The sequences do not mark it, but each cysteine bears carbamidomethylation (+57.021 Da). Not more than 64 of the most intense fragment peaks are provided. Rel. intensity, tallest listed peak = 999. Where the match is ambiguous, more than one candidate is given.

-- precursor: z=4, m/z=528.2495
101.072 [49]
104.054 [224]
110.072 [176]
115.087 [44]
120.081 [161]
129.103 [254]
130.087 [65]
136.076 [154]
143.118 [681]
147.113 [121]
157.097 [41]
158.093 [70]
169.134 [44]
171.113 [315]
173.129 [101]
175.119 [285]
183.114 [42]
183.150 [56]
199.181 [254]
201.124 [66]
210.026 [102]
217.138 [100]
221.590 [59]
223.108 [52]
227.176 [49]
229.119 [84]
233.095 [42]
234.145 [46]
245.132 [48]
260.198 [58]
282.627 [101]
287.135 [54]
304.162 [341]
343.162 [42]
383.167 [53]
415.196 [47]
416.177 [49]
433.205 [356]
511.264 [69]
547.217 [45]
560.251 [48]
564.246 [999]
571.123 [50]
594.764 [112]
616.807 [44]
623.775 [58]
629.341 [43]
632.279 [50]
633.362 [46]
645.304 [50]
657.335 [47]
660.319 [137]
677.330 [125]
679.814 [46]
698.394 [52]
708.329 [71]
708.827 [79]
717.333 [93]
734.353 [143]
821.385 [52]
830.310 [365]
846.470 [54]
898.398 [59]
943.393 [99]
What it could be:
1. AVLDNPHHGFSNSGIMEER [0.90]
PTMs: none | Chemical formula: C89H136N28O30S | Theoretical neutral mass: 2108.9698 Da | Precursor mass error: -0.4 ppm | Explained intensity: 62% | Species: Homo sapiens | Observed mass: 2108.969 Da
Labelled peaks: y4 at 564.246 | a2 at 143.118 | y3 at 433.205 | y2 at 304.162 | b2 at 171.113 | y1 at 175.119 | M immonium at 104.054 | H immonium at 110.072 | F immonium at 120.081 | y6 at 734.353 | y5 at 677.330 | y4++ at 282.627 | int. IM-CO at 217.138 | b14++ at 717.333 | int. LD at 229.119 | b14-NH3++ at 708.827 | b14-H2O++ at 708.329 | y1-NH3 at 158.093 | int. LD-CO at 201.124 | y2-NH3 at 287.135 | y7 at 821.385 | b12++ at 645.304 | y3-NH3 at 416.177 | int. IM at 245.132 | y3-H2O at 415.196 | b13-H2O++ at 679.814 | y4-NH3 at 547.217 | int. LDN at 343.162

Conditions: The sample material stems from Homo sapiens. The proteins had been digested by trypsin. The fragmentation method was HCD.